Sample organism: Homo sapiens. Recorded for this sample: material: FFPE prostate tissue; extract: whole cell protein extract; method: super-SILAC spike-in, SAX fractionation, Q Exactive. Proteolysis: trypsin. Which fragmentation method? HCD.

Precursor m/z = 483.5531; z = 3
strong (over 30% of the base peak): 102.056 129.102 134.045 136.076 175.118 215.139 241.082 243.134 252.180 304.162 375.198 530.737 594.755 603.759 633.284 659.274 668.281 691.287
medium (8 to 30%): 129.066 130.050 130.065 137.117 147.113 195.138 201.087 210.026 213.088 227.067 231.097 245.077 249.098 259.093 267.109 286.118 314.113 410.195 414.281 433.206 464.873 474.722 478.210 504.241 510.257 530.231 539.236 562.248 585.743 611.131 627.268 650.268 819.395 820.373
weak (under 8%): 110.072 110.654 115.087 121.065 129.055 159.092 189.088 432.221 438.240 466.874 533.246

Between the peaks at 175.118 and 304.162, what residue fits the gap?
Spacing 129.044 -> glutamate (E), residue mass 129.043.

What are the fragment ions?
m/z 175.118: y1
m/z 304.162: y2
m/z 433.206: y3
m/z 562.248: y4
m/z 691.287: y5
m/z 819.395: y6
m/z 410.195: y6++
m/z 474.722: y7++
m/z 539.236: y8++
m/z 603.759: y9++
m/z 668.281: y10++
m/z 243.134: b2
m/z 530.231: y8-H2O++
m/z 594.755: y9-H2O++
m/z 659.274: y10-H2O++
m/z 215.139: a2
m/z 231.097: internal EE-CO
m/z 241.082: internal EE-H2O
m/z 259.093: internal EE
m/z 102.056: immonium E

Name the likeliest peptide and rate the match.
LEEEQ[Deamidated]KEEEER
Match confidence: near certain, 99%

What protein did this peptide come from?
DDRGK domain-containing protein 1 (DDRGK1, Q96HY6), residues 165 to 175.